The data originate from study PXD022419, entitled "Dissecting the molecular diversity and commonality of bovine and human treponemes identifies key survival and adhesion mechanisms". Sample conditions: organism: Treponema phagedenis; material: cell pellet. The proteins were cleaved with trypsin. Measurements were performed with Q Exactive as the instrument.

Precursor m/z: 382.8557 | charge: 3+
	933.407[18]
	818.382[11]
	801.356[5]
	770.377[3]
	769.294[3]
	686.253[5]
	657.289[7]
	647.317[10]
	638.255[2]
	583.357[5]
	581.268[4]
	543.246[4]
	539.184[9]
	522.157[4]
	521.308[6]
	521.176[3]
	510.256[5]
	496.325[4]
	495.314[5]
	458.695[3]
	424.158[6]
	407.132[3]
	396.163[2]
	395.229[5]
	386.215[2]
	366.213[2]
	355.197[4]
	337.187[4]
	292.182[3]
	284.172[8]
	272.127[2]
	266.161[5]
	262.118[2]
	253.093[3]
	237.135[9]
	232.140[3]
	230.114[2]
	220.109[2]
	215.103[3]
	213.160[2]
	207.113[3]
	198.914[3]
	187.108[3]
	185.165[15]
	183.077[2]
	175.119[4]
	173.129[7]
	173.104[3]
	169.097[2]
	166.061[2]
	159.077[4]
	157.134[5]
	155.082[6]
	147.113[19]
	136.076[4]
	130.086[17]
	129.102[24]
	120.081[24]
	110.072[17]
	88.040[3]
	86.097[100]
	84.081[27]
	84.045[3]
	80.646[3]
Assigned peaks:
86.10	L/I immonium
110.07	H immonium
120.08	F immonium
175.12	y1
207.11	a2
230.11	int. SAA
272.13	y4²⁺
543.25	y4
657.29	y5
770.38	y6
Matches:
  FSAALNHC[Carbamidomethyl]AR (confidence 0.90)
PTMs: carbamidomethylation on C8 | Matched intensity: 34% | Bonds covered: 4 of 9 | Measured neutral mass: 1145.545 Da | Order not fixed by the main ion series: F1-A4, H7-A9